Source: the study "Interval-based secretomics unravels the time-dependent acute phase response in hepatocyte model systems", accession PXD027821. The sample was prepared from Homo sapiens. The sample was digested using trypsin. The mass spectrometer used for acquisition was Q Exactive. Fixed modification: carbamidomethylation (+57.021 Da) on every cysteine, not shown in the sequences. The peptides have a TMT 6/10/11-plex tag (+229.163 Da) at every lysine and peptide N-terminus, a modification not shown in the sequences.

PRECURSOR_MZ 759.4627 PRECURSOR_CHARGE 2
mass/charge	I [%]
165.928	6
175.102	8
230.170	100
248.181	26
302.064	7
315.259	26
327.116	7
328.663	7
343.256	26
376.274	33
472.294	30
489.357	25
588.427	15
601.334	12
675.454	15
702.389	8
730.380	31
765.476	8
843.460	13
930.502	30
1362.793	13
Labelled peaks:
| m/z | ion |
|---|---|
| 230.17 | tag ion |
| 315.26 | a1 |
| 343.26 | b1 |
| 376.27 | y1 |
| 472.29 | b2 |
| 489.36 | y2 |
| 588.43 | y3 |
| 601.33 | b3 |
| 675.45 | y4 |
| 730.38 | b4 |
| 843.46 | b5 |
| 930.50 | b6 |
Interpretation: LEEELSVLK, 99%
Error: -0.6 ppm | Backbone bonds with an ion: 8 of 8 | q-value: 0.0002 | Species: Homo sapiens | Neutral mass: 1516.911 Da | Order taken from the database: none